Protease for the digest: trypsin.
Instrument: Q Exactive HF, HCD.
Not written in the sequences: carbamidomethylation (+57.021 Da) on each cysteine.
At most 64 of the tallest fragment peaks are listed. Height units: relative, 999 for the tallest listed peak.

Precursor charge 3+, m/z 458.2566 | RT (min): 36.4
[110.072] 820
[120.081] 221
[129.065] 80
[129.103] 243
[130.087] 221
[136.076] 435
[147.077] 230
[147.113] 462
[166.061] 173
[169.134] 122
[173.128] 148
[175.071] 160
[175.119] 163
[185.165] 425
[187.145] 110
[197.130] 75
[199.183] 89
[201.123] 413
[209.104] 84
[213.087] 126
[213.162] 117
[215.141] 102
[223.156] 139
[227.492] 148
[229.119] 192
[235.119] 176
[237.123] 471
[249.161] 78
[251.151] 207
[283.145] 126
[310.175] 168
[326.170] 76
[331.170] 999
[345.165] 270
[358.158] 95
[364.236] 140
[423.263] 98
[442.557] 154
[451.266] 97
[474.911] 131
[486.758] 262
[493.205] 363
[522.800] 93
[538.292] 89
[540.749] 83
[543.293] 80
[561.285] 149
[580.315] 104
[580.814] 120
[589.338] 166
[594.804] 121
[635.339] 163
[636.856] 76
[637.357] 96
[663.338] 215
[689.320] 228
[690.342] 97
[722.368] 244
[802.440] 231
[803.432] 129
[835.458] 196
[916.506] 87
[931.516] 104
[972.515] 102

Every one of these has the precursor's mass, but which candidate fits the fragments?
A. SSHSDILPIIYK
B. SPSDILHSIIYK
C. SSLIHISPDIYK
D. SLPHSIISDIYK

SSLIHISPDIYK, listed as C. Matched b and y fragment ions: 4 for A, 3 for B, 11 for C and 7 for D.

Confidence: almost certain, 99%
Explained peaks: 110.072 imm. H | 129.103 y1-H2O+ | 130.087 y1-NH3+ | 136.076 imm. Y | 147.077 a2+ | 147.113 y1+ | 175.071 b2+ | 310.175 y2+ | 326.170 internal-PDI | 423.263 y3+ | 451.266 internal-SLIH | 486.758 y8++ | 538.292 b5+ | 543.293 y9++ | 635.339 y5+ | 722.368 y6+ | 835.458 b8+ | 972.515 y8+